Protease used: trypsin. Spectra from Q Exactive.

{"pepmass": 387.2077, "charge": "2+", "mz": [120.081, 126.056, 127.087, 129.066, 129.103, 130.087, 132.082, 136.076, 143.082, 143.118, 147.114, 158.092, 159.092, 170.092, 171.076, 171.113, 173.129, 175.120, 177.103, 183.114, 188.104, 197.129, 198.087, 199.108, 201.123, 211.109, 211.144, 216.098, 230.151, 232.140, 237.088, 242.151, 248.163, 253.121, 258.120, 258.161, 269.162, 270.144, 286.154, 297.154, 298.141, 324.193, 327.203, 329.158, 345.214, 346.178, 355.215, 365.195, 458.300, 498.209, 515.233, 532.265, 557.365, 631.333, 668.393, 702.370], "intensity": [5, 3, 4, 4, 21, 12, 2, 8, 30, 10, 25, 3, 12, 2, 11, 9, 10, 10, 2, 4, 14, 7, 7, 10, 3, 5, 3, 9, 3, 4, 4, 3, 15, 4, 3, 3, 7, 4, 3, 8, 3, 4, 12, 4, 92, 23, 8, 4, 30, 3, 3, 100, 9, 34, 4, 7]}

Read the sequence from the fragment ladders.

Precursor record: m/z 387.2077 | charge 2+ | neutral mass 772.401 Da.

Take water plus a proton (19.018) as the start and read the y series from the C-terminus:
y1 175.120: +156.102 = R
y2 232.140: +57.020 = G
y4 532.265: +300.125 = a gap that may be H + Y, or N + W (this step gives no order)
y5 631.333: +99.068 = V
y6 702.370: +71.037 = A
Whole peptide (MH+) minus the last y ion: 71.04 = A

The b ions, taken from the N-terminus, build up from a proton (1.007):
b2 143.082: +142.075 = a gap consistent with A + A
b3 242.151: +99.069 = V

These singly charged ions give only part of the sequence: AAV(300.125 Da)GR.

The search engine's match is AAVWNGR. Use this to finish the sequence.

The gap of 300.125 is WN, calculated 300.122.
Calculated mass 772.398 Da; observed 772.401 Da.

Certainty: 0.99
Ions assigned:
532.27: y4
631.33: y5
143.08: b2
159.09: immonium W
175.12: y1
702.37: y6
232.14: y2
329.16: y3-NH3
242.15: b3
158.09: y1-NH3
515.23: y4-NH3
258.12: y4-NH3²⁺